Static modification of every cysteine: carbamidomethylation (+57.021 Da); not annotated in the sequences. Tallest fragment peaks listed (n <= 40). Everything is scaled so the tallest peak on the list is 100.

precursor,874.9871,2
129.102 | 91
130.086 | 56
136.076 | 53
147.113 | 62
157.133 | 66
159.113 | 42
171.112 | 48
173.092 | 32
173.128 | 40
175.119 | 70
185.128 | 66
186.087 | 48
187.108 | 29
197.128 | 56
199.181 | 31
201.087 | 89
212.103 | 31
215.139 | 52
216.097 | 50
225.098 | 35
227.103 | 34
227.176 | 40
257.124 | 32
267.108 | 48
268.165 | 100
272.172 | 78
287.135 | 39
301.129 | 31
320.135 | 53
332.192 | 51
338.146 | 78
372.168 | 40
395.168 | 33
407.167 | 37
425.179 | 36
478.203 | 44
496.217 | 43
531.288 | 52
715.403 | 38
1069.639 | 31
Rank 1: EAHSALAGLALAIAQGGAK (firm, 99%)
Mods: none; Formula: C76H129N23O24; Calculated monoisotopic mass: 1747.9581 Da; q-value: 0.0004; Source protein: AAA+ ATPase domain-containing protein (CHLRE_17g747247v5, A0A2K3CS49); Species: Chlamydomonas reinhardtii; Neutral mass: 1747.960 Da
Assignments: 129.102 [y1-H2O], 130.086 [y1-NH3], 147.113 [y1], 173.092 [a2], 186.087 [int. GGA], 201.087 [b2], 257.124 [int. AQG], 320.135 [b3-H2O], 332.192 [y4], 338.146 [b3], 407.167 [b4-H2O], 425.179 [b4], 478.203 [b5-H2O], 496.217 [b5], 531.288 [y6], 715.403 [y8], 1069.639 [y12]

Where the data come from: The sample was obtained from Chlamydomonas reinhardtii. Sample details: strain: M32; genotype: wild type; material: isolated cilia. Digestion enzyme: trypsin. Acquisition details: instrument Q Exactive HF, fragmentation HCD.